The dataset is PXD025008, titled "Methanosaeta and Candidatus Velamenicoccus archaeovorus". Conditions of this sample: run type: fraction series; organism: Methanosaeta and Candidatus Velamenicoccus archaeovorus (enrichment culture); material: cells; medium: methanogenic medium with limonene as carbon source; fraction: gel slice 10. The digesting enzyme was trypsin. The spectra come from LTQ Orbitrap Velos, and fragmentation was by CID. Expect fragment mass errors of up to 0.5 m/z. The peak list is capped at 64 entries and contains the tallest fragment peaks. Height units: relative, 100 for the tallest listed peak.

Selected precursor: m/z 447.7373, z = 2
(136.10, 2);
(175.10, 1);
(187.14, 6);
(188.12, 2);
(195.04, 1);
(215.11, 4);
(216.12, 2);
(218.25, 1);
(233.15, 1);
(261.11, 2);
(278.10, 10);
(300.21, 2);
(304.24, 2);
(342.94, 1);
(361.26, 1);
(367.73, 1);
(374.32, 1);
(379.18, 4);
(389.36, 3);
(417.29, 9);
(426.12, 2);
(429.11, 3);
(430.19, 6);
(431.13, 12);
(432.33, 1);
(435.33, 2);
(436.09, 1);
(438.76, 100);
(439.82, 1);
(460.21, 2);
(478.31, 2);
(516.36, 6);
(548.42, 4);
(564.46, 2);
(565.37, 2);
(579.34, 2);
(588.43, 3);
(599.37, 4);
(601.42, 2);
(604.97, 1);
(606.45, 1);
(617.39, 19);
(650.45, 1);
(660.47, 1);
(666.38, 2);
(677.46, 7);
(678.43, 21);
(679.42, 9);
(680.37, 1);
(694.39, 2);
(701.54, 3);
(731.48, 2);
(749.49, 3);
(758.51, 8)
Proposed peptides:
- YNTVIER (almost certain, 99%)
Modified residues: none; Monoisotopic mass: 893.4607 Da; Precursor mass error: -0.7 ppm; Share of listed intensity explained: 52%; Bonds covered: 4 of 6; Precursor neutral mass: 893.460 Da; Residues whose order the peaks leave open: I5-R7
What each peak is: 278.10 is b2 | 379.18 is b3 | 417.29 is y3 | 438.76 is parent-18^2+ | 516.36 is y4 | 599.37 is y5-18 | 617.39 is y5 | 731.48 is y6